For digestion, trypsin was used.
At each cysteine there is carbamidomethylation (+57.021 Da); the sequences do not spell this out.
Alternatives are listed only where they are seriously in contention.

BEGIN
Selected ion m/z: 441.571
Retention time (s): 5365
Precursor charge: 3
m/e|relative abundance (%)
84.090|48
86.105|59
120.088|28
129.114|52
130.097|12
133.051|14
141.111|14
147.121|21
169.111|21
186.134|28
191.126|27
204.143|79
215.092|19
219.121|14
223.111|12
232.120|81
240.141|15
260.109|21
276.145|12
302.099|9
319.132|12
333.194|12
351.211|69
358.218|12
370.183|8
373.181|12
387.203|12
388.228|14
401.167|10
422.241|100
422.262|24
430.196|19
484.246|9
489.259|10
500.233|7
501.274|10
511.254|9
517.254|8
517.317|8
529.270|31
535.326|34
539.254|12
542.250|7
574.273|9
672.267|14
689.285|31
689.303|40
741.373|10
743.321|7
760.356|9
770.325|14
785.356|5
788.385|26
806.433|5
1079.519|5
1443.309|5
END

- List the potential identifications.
  CVKEGDVIAFGK (0.99)

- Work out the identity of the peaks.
  - y4, 422.241
- y5, 535.326
- y8, 806.433
- b2, 260.109
- b4, 517.254
- b5, 574.273
- b6, 689.285
- y3-H2O, 333.194
- b3-H2O, 370.183
- b6-NH3, 672.267

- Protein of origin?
  Co-chaperonin GroES (groES, P0A0R3, Helicobacter pylori), residues 53 to 64.

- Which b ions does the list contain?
  b2, b4, b5 and b6.

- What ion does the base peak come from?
  Ion y4 is the peak at m/z 422.241: the last 4 residues (AFGK), charge 1+.